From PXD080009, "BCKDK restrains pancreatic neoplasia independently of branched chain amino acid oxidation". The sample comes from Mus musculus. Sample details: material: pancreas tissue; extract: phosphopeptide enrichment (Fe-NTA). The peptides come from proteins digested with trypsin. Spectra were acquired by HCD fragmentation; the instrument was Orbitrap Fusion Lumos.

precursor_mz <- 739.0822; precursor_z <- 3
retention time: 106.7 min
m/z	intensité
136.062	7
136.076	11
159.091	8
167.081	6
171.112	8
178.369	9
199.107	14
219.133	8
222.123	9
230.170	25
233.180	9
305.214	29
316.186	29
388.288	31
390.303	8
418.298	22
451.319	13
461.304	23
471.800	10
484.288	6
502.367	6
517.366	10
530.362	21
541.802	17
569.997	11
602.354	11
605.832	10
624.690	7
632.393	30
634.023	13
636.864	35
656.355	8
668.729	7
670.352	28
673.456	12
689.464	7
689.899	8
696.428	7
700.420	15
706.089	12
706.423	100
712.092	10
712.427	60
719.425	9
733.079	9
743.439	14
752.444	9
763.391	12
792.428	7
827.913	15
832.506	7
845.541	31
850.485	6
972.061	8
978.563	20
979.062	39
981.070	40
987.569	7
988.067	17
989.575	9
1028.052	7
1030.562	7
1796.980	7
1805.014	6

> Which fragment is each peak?
y2 219.133, y3 316.186, y5 845.541, y11^2+ 792.428, b1 418.298, b2 517.366, b3 632.393, b4 719.425, b5 832.506, b8^2+ 602.354, y11-98^2+ 743.439, y13-98^2+ 850.485, b9-98^2+ 636.864, a1 390.303, precursor-98^3+ 706.423, precursor-18^3+ 733.079, cleaved tag 305.214

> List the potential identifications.
(tmtpro)-LVDSLSQRS(ph)PK(tmtpro)PSL, probability 0.98

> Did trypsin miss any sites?
Missed sites: 1, after R8.

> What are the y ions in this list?
y2, y3, y5 and y11.